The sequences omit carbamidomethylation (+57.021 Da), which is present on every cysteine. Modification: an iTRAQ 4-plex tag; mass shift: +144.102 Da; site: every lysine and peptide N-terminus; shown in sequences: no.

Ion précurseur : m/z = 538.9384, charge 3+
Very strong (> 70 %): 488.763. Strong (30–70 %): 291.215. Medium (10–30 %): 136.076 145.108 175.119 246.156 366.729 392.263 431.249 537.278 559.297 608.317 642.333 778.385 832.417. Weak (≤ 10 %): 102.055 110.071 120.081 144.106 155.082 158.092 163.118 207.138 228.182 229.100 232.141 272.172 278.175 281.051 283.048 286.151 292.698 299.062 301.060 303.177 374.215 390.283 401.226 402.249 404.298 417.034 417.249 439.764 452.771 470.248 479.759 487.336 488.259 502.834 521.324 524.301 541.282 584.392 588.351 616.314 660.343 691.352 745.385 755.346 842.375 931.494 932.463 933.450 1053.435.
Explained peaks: 175.119 y1, 608.317 y6, 778.385 y8-CH4SO, 642.333 b7-H2O, 145.108 whole tag, 246.156 y2, 136.076 Y immonium, 537.278 y5, 559.297 b6, 488.259 b5, 660.343 b7, 691.352 y7-CH4SO, 470.248 b5-H2O, 374.215 y4, 158.092 y1-NH3, 303.177 y3, 842.375 y8, 541.282 b6-H2O, 401.226 b4, 286.151 y3-NH3, 755.346 y7
Proposed peptide: AGAGSATLSM[Oxidation]AYAGAR - 99%
Molecular formula: C64[13C]3H111N20[15N]O23S; Theoretical neutral mass: 1613.7953 Da; Precursor mass error: -1.2 ppm; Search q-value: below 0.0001; Source protein: Malate dehydrogenase, mitochondrial (Mdh2, P08249); Position in protein: 242-257; Organism: Mus musculus; Measured neutral mass: 1613.793 Da; Order taken from the database: A1-G4

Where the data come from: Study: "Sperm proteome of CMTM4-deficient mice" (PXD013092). The sample comes from Mus musculus. Recorded for this sample: material: sperm; itraq mix: Cmtm4 knockout and wild type. Digestion was done with trypsin. These spectra were measured on Q Exactive.